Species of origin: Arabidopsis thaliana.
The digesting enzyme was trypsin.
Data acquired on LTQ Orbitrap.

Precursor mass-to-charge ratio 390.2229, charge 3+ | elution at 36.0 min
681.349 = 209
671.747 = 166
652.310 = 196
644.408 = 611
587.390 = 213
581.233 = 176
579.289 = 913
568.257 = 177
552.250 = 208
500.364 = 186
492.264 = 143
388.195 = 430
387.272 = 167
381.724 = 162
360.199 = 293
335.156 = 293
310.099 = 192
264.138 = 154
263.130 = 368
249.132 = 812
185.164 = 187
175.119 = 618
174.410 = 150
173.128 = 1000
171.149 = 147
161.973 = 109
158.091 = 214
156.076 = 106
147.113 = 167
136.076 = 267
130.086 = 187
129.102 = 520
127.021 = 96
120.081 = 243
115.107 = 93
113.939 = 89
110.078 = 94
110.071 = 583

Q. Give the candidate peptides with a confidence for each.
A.
* RGSSHGSLLVR	0.99

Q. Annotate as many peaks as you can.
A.
  110.07 Imm-H
  158.09 y1-NH3+
  175.12 y1+
  263.13 b5++
  335.16 b7++
  360.20 a4+
  387.27 y3+
  388.20 b4+
  500.36 y4+
  587.39 y5+
  644.41 y6+

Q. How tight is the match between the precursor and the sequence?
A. Theoretical m/z 390.2230; mass error -0.3 ppm.

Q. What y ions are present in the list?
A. y1, y3, y4, y5 and y6.

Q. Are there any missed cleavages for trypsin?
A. 1, located after R1.

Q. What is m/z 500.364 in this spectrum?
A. The ion observed at m/z 500.364 is y4+. It represents the last 4 residues (LLVR), charge 1+.